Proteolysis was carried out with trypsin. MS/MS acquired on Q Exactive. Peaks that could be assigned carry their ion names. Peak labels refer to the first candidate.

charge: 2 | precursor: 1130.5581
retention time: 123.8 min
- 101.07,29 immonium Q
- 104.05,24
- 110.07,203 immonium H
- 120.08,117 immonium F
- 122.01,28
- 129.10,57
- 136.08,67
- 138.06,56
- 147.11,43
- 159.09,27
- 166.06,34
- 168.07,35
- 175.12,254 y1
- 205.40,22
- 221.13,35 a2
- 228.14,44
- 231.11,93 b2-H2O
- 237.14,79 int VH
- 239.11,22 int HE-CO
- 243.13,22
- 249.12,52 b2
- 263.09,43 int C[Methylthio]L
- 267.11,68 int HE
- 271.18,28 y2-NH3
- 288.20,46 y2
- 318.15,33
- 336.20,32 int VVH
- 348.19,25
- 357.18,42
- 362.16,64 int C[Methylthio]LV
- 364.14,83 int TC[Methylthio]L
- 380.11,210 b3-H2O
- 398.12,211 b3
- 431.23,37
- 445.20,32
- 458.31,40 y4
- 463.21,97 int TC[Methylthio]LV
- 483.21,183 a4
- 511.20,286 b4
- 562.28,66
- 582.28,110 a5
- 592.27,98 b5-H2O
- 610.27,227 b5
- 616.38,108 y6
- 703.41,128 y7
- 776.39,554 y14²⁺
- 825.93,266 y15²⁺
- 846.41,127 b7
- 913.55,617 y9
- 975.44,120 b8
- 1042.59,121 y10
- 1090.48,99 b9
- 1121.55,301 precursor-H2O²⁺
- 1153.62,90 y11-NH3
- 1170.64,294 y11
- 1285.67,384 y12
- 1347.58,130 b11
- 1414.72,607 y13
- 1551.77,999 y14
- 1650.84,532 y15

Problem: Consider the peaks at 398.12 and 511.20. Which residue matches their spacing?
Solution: The residue mass of leucine or isoleucine (L/I) is 113.08, which matches the gap of 113.08.

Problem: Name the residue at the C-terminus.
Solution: The residue is arginine (R).

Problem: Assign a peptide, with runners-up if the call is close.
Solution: FTC[Methylthio]LVVHEDQEPISGTGILR
How sure: 99%

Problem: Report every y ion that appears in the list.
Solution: y1, y2, y4, y6, y7, y9, y10, y11, y12, y13, y14 and y15.

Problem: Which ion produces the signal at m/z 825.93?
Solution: Peak at m/z 825.93, assigned y15²⁺: the last 15 residues (VHEDQEPISGTGILR), charge 2+.

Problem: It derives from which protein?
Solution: Signal-regulatory protein alpha (SIRPA, A0A8V0YSW1), residues 325 to 344; it is shared, with other genes numbering 2.